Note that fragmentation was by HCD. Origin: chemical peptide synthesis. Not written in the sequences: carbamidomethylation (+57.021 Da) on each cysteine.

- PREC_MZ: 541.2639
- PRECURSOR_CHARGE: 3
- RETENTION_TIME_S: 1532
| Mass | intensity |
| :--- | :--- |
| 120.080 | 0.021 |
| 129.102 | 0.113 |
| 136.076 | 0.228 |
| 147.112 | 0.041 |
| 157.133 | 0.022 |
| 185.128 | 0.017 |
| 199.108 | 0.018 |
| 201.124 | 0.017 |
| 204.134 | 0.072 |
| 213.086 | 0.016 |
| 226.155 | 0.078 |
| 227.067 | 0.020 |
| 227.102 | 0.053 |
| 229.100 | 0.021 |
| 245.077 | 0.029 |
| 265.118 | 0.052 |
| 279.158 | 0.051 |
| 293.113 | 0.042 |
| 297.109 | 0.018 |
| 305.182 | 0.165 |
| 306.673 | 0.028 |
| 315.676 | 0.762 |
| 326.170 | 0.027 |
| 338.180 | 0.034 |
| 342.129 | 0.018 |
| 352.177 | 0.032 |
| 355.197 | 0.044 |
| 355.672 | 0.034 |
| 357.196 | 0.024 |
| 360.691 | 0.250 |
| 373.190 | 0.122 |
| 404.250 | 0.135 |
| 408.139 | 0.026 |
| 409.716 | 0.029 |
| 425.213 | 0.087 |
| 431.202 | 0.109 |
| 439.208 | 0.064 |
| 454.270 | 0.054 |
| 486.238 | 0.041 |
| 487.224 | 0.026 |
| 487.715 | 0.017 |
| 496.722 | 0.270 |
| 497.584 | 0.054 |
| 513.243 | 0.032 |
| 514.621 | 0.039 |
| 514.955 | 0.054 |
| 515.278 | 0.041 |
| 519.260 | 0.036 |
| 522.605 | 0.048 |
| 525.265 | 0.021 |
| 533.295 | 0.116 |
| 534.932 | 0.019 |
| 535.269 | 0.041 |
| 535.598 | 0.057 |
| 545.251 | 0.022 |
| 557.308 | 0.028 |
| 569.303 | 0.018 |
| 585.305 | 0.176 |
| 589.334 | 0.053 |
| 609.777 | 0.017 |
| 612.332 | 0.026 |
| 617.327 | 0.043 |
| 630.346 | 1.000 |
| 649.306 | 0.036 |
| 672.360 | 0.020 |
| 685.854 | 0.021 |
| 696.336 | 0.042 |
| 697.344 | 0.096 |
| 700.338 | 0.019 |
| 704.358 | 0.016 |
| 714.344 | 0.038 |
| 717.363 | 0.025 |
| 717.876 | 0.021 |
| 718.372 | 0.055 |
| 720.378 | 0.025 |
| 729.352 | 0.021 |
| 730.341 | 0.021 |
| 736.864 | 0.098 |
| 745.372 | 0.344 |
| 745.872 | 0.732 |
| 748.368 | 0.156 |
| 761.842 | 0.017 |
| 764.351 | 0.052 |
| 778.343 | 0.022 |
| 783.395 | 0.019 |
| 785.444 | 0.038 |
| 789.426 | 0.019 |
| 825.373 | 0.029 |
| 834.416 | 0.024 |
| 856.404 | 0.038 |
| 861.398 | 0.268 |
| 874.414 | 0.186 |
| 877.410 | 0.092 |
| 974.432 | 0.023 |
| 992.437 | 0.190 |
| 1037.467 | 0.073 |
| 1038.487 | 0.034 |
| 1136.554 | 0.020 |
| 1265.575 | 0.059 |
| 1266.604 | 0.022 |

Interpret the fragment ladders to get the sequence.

In neutral form, the 3+ precursor at m/z 541.2639 has a mass of 1620.770 Da.

From a start of water plus a proton (19.018), the y ions read from the C-terminal end:
y1 147.112: +128.094 = K
y2 204.134: +57.022 = G
y3 305.182: +101.048 = T
y4 404.250: +99.068 = V
y5 533.295: +129.045 = E
y6 630.346: +97.051 = P
y7 745.372: +115.026 = D
y8 874.414: +129.042 = E
y9 1037.467: +163.053 = Y
y10 1136.554: +99.087 = V
Whole peptide (MH+) minus the last y ion: 485.22 = unidentified residues

b series | from N-terminus | start H+ (1.007):
b2 229.100: +228.093 = maybe D + L/I, or E + V, or M + P, or N + N; order not shown
b3 357.196: +128.096 = K
b4 486.238: +129.042 = E
b5 585.305: +99.067 = V
b6 748.368: +163.063 = Y
b7 877.410: +129.042 = E
b8 992.437: +115.027 = D

What the steps support is [gap 228.093]KEVYEDPEVTGK; they leave the rest open.

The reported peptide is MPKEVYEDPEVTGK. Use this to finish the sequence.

The gap of 228.093 is MP, calculated 228.093.
Peptide mass: 1620.771 Da (calculated).

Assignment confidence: secure, 99%
Fragment matches: 129.102 is y1-H2O, 136.076 is immonium Y, 147.112 is y1, 199.108 is int. PE-CO, 201.124 is int. VT, 204.134 is y2, 213.086 is int. DP, 226.155 is int. PK, 227.067 is int. ED-H2O, 227.102 is int. PE, 229.100 is b2, 245.077 is int. ED, 265.118 is int. YE-CO, 293.113 is int. YE, 305.182 is y3, 306.673 is y6-H2O++, 315.676 is y6++, 326.170 is int. PEV, 342.129 is int. EDP, 355.197 is int. PKE, 357.196 is b3, 373.190 is y7++, 404.250 is y4, 408.139 is int. YED, 439.208 is b7++, 486.238 is b4, 487.715 is b8-H2O++, 496.722 is b8++, 497.584 is y13+++, 515.278 is y5-H2O, 533.295 is y5, 545.251 is b9++, 557.308 is a5, 585.305 is b5, 609.777 is b10++, 612.332 is y6-H2O, 617.327 is int. PKEVY, 630.346 is y6, 697.344 is y12++, 720.378 is a6, 736.864 is y13-H2O++, 745.372 is y7, 745.872 is y13++, 748.368 is b6, 856.404 is y8-H2O, 874.414 is y8, 877.410 is b7, 974.432 is b8-H2O, 992.437 is b8, 1037.467 is y9, 1136.554 is y10, 1265.575 is y11